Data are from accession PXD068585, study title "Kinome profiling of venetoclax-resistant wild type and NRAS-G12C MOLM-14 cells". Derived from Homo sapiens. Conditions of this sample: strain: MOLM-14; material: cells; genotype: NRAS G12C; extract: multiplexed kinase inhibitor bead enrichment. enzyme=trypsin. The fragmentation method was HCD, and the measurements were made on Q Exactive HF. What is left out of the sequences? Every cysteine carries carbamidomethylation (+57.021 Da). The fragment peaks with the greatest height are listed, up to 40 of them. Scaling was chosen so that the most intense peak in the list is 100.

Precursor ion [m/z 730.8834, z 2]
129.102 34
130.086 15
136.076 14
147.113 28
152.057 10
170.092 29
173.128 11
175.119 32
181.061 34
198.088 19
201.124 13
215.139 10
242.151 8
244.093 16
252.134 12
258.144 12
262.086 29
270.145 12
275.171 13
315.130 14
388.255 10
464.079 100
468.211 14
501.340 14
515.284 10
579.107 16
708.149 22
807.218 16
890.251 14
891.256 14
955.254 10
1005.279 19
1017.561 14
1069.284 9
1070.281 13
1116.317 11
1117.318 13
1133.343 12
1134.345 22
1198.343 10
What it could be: {"LSDQSDQSVLIQK": "99%"}
Modifications: none; Precursor mass error: +0.3 ppm; Explained intensity: 23%; From protein: Importin-7 (IPO7, O95373); Location: 189-201; Specificity: one end was not made by the enzyme
Fragment matches: {"129.102": "y1-18", "147.113": "y1", "130.086": "y1-17", "501.340": "y4", "1017.561": "y9", "201.124": "b2", "275.171": "y2", "258.144": "y2-17", "173.128": "a2", "388.255": "y3"}